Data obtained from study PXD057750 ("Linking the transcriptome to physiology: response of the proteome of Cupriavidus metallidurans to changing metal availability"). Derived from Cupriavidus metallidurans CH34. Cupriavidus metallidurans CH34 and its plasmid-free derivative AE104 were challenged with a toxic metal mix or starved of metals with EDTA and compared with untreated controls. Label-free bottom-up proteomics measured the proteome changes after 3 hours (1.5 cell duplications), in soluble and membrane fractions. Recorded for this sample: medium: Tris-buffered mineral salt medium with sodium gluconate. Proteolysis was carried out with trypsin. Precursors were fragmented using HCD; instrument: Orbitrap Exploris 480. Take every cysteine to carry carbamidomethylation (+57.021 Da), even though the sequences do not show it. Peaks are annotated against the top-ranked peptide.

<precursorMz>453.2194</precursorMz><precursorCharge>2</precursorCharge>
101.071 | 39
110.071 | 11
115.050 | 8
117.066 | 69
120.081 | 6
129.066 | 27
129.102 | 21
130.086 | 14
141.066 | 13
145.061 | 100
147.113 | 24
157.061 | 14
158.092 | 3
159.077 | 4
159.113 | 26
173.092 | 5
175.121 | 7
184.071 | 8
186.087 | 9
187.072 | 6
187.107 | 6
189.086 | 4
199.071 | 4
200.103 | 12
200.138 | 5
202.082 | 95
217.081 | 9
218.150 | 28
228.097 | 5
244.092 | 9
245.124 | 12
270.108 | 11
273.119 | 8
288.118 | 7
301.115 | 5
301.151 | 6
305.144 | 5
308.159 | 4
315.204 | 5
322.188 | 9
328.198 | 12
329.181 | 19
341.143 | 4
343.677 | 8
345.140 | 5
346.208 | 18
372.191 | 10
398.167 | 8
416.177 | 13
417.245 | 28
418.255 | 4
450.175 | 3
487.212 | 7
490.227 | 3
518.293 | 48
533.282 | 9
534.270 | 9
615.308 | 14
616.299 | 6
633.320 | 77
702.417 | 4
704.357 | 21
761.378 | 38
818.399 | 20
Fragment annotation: {"y(1) +K": 147.113, "y(2) +A": 218.150, "y(3) +Q": 346.208, "y(4) +A": 417.245, "y(5) +T": 518.293, "y(6) +D": 633.320, "y(7) +A": 704.357, "y(8) +G": 761.378, "y(9) +G": 818.399, "b(2) +SG": 145.061, "b(3) +G": 202.082, "b(4) +A": 273.119, "y(1)-H2O": 129.102, "y(1)-NH3": 130.086, "y(2)-H2O": 200.138, "y(3)-H2O": 328.198, "y(3)-NH3": 329.181, "y(6)-H2O": 615.308, "y(6)-NH3": 616.299, "y(6)-H2O++": 308.159, "y(7)-H2O++": 343.677, "y(8)-H2O++": 372.191, "b(3)-H2O": 184.071, "a(2)": 117.066, "a(4)": 245.124, "int(GG)": 115.050, "int(GA)": 129.066, "int(AD-CO)": 159.077, "int(TA)": 173.092, "int(GGA)": 186.087, "int(AD)": 187.072, "int(DT-CO)": 189.086, "int(DT-H2O)": 199.071, "int(AQ)": 200.103, "int(DT)": 217.081, "int(GAD)": 244.092, "int(ADT-H2O)": 270.108, "int(ADT)": 288.118, "int(GGAD)": 301.115, "int(TAQ)": 301.151, "int(GADT)": 345.140, "int(DTAQ)": 416.177, "imm(Q)": 101.071}
Best hit: SGGADTAQAK
Estimated confidence: 0.99
Modified residues: none
Molecular formula: C35H60N12O16
Monoisotopic mass: 904.4250 Da
Error: -0.9 ppm
Bonds covered: 9 of 9
Source protein: Succinate--CoA ligase [ADP-forming] subunit alpha (sucD, Q1LR70)
Protein's organism: Cupriavidus metallidurans
Peptide ends: one end was not made by the enzyme
Order taken from the database: none